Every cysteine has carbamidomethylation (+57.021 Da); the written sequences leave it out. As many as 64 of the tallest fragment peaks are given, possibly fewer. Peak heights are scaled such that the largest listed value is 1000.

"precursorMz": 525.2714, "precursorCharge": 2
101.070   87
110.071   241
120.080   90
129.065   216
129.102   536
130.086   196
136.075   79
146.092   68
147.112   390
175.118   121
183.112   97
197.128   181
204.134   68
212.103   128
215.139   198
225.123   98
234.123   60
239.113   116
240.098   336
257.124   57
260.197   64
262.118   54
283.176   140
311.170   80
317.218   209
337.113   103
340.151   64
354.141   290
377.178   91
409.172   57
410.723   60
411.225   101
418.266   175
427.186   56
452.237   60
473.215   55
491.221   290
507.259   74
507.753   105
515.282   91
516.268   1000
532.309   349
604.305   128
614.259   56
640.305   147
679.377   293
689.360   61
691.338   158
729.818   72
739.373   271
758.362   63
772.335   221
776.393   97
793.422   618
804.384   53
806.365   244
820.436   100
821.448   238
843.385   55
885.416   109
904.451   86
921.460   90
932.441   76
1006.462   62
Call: QQNFNTGIK, 0.99
Modified residues: none | Chemical formula: C45H72N14O15 | Calculated mass: 1048.5302 Da | Explained intensity: 55% | From protein: Spectrin alpha chain, non-erythrocytic 1 (SPTAN1, Q13813) | Organism: Homo sapiens | Precursor neutral mass: 1048.528 Da
What each peak is: 516.268 [precursor-H2O++], 793.422 [y7], 129.102 [y1-H2O], 147.112 [y1], 532.309 [y5], 240.098 [b2-NH3], 679.377 [y6], 354.141 [b3-NH3], 772.335 [b7-H2O], 317.218 [y3], 130.086 [y1-NH3], 418.266 [y4], 239.113 [b2-H2O], 885.416 [b8-H2O], 776.393 [y7-NH3], 515.282 [y5-NH3], 120.080 [imm(F)], 101.070 [a1], 904.451 [y8-NH3], 260.197 [y2], 234.123 [int NF-CO], 452.237 [y8-H2O++], 257.124 [b2], 262.118 [int NF]
Likely also present: ELDSLNSDR, 2+, precursor 524.75. Ions: 175.118 [y1], 377.178 [y3], 491.221 [y4], 604.305 [y5], 691.338 [y6], 806.365 [y7]

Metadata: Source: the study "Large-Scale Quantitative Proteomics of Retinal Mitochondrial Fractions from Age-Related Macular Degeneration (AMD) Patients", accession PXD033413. The sample under study is from Homo sapiens. The sample: material: retinal pigment epithelium, organelle-enriched fraction; clinical group: early AMD (Minnesota Grading System stage 2). Enzyme: trypsin. The instrument used was Orbitrap Fusion Lumos.